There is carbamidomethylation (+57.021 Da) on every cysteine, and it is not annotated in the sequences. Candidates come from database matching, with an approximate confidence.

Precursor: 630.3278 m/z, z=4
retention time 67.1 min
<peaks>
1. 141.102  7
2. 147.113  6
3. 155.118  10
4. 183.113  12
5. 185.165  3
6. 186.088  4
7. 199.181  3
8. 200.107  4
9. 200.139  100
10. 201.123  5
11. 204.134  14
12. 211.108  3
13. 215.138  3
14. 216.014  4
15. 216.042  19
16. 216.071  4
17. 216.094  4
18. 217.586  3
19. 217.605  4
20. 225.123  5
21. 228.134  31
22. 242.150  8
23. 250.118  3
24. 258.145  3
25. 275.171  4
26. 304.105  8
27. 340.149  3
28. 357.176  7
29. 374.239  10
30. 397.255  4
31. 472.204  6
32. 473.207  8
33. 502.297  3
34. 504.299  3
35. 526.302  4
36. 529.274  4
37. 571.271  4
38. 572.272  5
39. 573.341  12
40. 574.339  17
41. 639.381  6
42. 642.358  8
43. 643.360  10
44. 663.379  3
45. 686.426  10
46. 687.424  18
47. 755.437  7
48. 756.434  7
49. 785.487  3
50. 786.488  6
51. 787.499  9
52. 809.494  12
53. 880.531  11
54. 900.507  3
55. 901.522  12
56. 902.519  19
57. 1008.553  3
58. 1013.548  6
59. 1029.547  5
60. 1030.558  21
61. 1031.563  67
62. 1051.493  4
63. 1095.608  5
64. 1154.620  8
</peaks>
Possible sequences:
1. LQGEMAHIQVGQMSQAGLLEHLK: high
Mods: none | Formula: C108H180N32O33S2 | Calculated monoisotopic mass: 2517.2832 Da | Share of listed intensity explained: 10% | Bond coverage: 8 of 22 | Protein: Golgin A3 (GOLGA3, A0AAA9SFD3) | Protein's organism: Bos taurus
Labelled peaks:
y1+: 147.113
b2-NH3+: 225.123
b2+: 242.150
y3+: 397.255
y4+: 526.302
y5+: 639.381
y7+: 809.494
y8+: 880.531
y10+: 1095.608
Looks chimeric with: NIEDVIAQGIGK [z=2] - y2+ 204.134, b2+ 228.134, b3+ 357.176, y4+ 374.239, b4+ 472.204, y5+ 502.297, b5+ 571.271, y8+ 785.487

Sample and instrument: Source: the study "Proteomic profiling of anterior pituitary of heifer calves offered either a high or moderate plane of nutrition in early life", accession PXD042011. Organism(s): Bos taurus. Protease for the digest: trypsin. Which instrument and fragmentation? Q Exactive HF and HCD.